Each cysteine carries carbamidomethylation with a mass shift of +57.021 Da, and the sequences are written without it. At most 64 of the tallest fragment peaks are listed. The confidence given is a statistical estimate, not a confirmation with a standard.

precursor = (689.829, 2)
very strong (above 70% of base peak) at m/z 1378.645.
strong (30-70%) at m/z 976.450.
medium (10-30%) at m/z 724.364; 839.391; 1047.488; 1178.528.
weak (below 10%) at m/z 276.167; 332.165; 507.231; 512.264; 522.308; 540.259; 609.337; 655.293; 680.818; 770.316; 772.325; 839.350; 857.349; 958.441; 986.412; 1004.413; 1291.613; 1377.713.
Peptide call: SLMAHDDSFVTR
How sure: almost certain, 99%
Modifications: none | Formula: C58H91N17O20S | Cleavages seen: 10 of 11 | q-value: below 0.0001 | Neutral mass: 1377.643 Da
Fragment matches: y2 276.167 | b3 332.165 | a5 512.264 | y4 522.308 | b5 540.259 | y5 609.337 | b6 655.293 | precursor-H2O^2 680.818 | y6 724.364 | b7 770.316 | y7 839.391 | b8 857.349 | y8-H2O 958.441 | y8 976.450 | b9-H2O 986.412 | b9 1004.413 | y9 1047.488 | y10 1178.528 | y11 1291.613 | precursor 1378.645

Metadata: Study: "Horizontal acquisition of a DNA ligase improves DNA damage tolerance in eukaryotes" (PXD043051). The sample was prepared from Adineta vaga. Proteins were cut into peptides with trypsin. The instrument was timsTOF Pro.